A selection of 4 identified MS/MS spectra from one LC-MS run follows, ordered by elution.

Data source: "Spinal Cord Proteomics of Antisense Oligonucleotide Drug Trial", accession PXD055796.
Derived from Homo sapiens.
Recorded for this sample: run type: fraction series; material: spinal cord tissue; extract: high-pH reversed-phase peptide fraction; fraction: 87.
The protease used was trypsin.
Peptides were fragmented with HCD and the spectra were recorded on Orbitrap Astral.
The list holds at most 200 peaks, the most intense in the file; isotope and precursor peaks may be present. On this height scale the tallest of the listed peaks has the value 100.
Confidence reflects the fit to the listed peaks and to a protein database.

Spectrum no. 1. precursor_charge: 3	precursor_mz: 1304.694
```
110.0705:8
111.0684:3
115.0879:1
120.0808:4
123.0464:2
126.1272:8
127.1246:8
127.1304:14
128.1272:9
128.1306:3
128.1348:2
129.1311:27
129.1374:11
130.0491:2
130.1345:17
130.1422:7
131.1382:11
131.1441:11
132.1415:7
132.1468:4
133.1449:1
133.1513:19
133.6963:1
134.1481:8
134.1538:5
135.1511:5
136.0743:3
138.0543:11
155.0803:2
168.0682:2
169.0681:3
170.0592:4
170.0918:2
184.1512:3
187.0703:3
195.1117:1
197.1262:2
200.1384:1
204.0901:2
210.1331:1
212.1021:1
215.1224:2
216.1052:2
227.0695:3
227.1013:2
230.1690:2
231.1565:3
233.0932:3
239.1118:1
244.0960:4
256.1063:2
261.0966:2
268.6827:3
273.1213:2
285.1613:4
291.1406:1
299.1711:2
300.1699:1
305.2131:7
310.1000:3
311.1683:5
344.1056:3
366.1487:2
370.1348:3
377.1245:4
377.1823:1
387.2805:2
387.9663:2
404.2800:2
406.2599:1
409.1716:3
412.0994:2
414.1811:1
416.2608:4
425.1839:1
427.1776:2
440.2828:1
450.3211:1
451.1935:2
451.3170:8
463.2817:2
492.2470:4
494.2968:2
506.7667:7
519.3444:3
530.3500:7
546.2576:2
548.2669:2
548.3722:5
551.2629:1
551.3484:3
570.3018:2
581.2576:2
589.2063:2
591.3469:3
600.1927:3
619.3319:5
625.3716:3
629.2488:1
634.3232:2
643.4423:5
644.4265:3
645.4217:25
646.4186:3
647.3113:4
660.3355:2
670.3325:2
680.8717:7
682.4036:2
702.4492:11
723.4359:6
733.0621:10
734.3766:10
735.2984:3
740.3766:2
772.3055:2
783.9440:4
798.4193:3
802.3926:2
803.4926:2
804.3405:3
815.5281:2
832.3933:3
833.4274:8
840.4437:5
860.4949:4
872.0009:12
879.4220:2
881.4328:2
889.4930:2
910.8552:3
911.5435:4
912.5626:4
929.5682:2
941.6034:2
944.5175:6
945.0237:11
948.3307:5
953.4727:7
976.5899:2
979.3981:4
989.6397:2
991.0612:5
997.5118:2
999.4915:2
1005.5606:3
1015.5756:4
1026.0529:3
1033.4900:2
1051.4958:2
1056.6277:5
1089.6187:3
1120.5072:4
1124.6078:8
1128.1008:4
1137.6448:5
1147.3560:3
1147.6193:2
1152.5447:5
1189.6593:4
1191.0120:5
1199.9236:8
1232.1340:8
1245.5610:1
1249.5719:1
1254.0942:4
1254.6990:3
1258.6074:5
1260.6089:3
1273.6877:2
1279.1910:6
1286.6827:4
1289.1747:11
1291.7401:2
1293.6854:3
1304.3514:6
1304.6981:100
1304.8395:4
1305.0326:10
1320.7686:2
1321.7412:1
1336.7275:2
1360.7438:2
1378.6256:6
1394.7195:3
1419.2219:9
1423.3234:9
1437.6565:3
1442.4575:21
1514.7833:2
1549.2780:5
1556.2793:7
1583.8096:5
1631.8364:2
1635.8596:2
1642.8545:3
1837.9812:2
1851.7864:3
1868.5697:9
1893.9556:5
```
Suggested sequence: [+304.2071]-EGQDVPLK[+304.2071]PDAEYPEWLFEMNLGPPK[+304.2071]
Posterior probability: 99%
Not ruled out: -
Assignments:
- 1304.6981: parent+++
- 129.1311: tag reporter
- 645.4217: y3
- 133.1513: tag reporter
- 130.1345: tag reporter
- 127.1304: tag reporter
- 945.0237: b12++ iso1
- 702.4492: y4
- 131.1382: tag reporter
- 129.1374: tag reporter
- 131.1441: tag reporter
- 734.3766: b4
- 1305.0326: parent+++ iso1
- 128.1272: tag reporter
- 127.1246: tag reporter
- 1232.1340: b16++
- 833.4274: b5
- 126.1272: tag reporter
- 134.1481: tag reporter
- 451.3170: y1
- 305.2131: whole tag
- 132.1415: tag reporter
- 130.1422: tag reporter
- 944.5175: b12++
- 135.1511: tag reporter
- 643.4423: internal-PLK[+304.2071]
- 134.1538: tag reporter
- 1549.2780: b21++
- 548.3722: y2
- 619.3319: b3
- 1189.6593: y8
- 912.5626: y6-NH3
- 132.1468: tag reporter
- 120.0808: immonium F
- 591.3469: a3
- 136.0743: immonium Y
- 1026.0529: b13++
- 128.1306: tag reporter
- 1635.8596: y11
- 1336.7275: y9
- 463.2817: a2
- 128.1348: tag reporter
- 929.5682: y6
- 815.5281: y5
- 133.1449: tag reporter
- 406.2599: a1

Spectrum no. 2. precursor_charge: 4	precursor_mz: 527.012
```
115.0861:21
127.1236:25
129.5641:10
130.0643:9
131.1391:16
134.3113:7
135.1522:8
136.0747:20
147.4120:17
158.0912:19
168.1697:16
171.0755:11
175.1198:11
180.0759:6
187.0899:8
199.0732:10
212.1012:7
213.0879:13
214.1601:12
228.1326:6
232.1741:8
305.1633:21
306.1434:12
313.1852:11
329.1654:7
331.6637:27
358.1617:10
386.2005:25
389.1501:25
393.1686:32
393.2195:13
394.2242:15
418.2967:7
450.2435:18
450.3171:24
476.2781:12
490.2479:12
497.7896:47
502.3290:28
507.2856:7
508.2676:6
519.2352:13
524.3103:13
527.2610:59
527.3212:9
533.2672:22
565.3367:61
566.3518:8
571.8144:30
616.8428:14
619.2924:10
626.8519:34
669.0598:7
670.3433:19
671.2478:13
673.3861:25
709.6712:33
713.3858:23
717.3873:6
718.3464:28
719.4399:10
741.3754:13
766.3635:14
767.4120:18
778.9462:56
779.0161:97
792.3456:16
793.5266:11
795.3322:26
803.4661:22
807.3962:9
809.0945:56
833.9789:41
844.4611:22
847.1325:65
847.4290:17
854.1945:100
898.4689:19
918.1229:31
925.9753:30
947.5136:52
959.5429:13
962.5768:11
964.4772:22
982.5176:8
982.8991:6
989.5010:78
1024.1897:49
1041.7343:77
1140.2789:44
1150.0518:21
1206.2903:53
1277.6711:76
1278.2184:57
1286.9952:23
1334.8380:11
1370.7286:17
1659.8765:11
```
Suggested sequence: [+304.2071]-SDYAQLLEDMQNAFR
Posterior probability: 90%
Not ruled out: -
Assignments:
- 718.3464: y12++
- 127.1236: tag reporter
- 305.1633: y2-NH3
- 136.0747: immonium Y
- 670.3433: b3
- 158.0912: y1-NH3
- 131.1391: tag reporter
- 766.3635: y6
- 741.3754: b4
- 393.2195: y3
- 490.2479: y4-NH3
- 175.1198: y1
- 135.1522: tag reporter
- 982.5176: b6

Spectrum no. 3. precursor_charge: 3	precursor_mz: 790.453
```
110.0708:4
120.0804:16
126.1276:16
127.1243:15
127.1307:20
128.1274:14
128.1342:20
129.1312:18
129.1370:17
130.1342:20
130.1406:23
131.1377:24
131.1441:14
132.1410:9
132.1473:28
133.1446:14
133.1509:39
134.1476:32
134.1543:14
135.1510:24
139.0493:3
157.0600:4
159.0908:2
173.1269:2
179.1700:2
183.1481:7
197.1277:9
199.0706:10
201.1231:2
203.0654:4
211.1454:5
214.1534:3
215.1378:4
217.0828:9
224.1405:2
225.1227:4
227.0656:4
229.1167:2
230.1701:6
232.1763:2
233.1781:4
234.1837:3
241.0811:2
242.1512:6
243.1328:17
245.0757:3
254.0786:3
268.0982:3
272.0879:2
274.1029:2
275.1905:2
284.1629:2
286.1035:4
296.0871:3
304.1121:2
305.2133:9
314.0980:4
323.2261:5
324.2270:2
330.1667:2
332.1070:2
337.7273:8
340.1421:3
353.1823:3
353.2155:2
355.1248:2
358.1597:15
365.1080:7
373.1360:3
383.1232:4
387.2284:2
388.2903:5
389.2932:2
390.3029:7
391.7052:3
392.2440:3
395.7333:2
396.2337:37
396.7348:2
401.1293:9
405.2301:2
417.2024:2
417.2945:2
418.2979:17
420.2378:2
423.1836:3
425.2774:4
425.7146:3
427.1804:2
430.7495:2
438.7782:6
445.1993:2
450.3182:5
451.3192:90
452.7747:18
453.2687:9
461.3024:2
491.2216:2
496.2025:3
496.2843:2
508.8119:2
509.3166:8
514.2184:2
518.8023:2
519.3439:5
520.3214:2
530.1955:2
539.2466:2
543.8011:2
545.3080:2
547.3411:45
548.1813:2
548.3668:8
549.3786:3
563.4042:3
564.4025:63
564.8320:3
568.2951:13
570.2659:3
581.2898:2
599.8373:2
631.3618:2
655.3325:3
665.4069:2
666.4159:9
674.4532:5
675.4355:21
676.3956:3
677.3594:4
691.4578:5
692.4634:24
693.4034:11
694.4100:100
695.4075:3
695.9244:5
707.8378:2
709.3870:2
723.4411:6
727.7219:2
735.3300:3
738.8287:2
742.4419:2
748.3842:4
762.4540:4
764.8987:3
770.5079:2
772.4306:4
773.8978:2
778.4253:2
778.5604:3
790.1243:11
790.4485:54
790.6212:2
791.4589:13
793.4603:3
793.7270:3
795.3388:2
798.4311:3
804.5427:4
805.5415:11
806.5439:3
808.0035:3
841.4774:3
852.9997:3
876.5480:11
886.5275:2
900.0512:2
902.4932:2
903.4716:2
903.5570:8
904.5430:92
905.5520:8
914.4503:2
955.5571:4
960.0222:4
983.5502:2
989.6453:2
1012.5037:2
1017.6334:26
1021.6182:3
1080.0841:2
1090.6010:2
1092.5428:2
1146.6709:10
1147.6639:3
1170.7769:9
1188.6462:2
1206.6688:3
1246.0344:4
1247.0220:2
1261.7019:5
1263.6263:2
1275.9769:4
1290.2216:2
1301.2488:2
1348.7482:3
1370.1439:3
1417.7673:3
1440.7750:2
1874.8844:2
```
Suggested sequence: [+304.2071]-IEFPILEDSSELQLK[+304.2071]
Posterior probability: 99%
Not ruled out: -
Assignments:
- 694.4100: b3
- 904.5430: b5
- 451.3192: y1
- 564.4025: y2
- 790.4485: parent+++
- 547.3411: b2
- 133.1509: tag reporter
- 134.1476: tag reporter
- 132.1473: tag reporter
- 1017.6334: b6
- 692.4634: y3
- 135.1510: tag reporter
- 131.1377: tag reporter
- 130.1406: tag reporter
- 675.4355: y3-NH3
- 128.1342: tag reporter
- 127.1307: tag reporter
- 130.1342: tag reporter
- 129.1312: tag reporter
- 418.2979: b1
- 243.1328: internal-LE
- 129.1370: tag reporter
- 126.1276: tag reporter
- 120.0804: immonium F
- 358.1597: internal-LED
- 127.1243: tag reporter
- 133.1446: tag reporter
- 131.1441: tag reporter
- 128.1274: tag reporter
- 134.1543: tag reporter
- 568.2951: internal-PILED
- 805.5415: y4
- 876.5480: a5
- 1146.6709: b7
- 199.0706: internal-SE-H2O
- 305.2133: whole tag
- 132.1410: tag reporter
- 666.4159: a3
- 453.2687: internal-PILE
- 217.0828: internal-SE
- 905.5520: b5 iso1
- 390.3029: a1
- 183.1481: internal-PI-CO
- 242.1512: internal-LQ
- 1261.7019: b8
- 674.4532: y3-H2O
- 211.1454: internal-PI
- 519.3439: a2
- 225.1227: internal-LE-H2O
- 203.0654: internal-DS
- 227.0656: internal-ED-H2O
- 215.1378: internal-LE-CO
- 314.0980: internal-EDS-H2O
- 286.1035: internal-SSE-H2O
- 214.1534: internal-LQ-CO
- 806.5439: y4 iso1
- 655.3325: internal-PILEDS
- 1021.6182: y6
- 676.3956: b3-H2O
- 1417.7673: b10-H2O
- 1348.7482: b9
- 695.4075: b3 iso1
- 245.0757: internal-ED
- 332.1070: internal-EDS
- 304.1121: internal-SSE
- 330.1667: internal-SEL
- 324.2270: internal-PIL
- 886.5275: b5-H2O

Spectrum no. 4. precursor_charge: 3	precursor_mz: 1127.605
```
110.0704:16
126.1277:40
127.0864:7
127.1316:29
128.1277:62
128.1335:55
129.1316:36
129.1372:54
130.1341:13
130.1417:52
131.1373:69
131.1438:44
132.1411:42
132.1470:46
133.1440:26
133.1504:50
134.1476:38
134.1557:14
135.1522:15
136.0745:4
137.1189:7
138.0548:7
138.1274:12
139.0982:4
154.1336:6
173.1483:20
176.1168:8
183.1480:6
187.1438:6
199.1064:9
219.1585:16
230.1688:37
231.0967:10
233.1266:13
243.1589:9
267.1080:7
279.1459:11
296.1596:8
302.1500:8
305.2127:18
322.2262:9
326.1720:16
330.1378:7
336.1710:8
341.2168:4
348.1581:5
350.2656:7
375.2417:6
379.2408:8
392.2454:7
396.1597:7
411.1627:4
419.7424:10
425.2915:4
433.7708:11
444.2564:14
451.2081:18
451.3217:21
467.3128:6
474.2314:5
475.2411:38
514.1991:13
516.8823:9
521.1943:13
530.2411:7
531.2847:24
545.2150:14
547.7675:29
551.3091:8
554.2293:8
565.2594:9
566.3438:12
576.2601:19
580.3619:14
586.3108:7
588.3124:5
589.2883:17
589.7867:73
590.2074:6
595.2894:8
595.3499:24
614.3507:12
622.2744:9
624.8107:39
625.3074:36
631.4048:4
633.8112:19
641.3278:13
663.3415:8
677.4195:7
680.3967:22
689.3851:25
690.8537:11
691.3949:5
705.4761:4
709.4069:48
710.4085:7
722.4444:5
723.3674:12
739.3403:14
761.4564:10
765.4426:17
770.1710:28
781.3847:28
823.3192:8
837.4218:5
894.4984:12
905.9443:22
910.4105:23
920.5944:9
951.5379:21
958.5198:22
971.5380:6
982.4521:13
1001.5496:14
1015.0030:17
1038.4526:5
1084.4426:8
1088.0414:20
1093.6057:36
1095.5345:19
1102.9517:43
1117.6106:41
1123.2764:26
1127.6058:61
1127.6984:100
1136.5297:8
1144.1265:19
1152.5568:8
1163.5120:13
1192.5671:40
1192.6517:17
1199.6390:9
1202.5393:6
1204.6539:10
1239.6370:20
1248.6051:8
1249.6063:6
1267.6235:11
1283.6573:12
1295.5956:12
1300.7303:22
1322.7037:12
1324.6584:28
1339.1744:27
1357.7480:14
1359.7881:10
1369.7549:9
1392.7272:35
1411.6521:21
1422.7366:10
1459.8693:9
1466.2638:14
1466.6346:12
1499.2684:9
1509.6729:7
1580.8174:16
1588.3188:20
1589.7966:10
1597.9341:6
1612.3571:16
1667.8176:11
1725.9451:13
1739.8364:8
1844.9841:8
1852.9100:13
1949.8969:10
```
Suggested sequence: [+304.2071]-SEMEEALTAITEELAVSMK[+304.2071]EEK[+304.2071]
Posterior probability: 90%
Not ruled out: -
Assignments:
- 131.1373: tag reporter
- 128.1277: tag reporter
- 1127.6058: parent+++
- 128.1335: tag reporter
- 129.1372: tag reporter
- 130.1417: tag reporter
- 133.1504: tag reporter
- 709.4069: y3
- 132.1470: tag reporter
- 131.1438: tag reporter
- 132.1411: tag reporter
- 126.1277: tag reporter
- 134.1476: tag reporter
- 129.1316: tag reporter
- 1093.6057: y14++
- 1392.7272: b20-NH3++
- 127.1316: tag reporter
- 781.3847: b4
- 133.1440: tag reporter
- 910.4105: b5
- 680.3967: y6++
- 1300.7303: y18++
- 451.3217: y1
- 1144.1265: y15++
- 305.2127: whole tag
- 765.4426: y8++
- 135.1522: tag reporter
- 134.1557: tag reporter
- 580.3619: y2
- 1001.5496: y12++
- 130.1341: tag reporter
- 1359.7881: y6
- 1248.6051: b9-H2O
- 392.2454: b1
- 710.4085: y3 iso1
- 1249.6063: b9-H2O iso1
- 691.3949: y3-H2O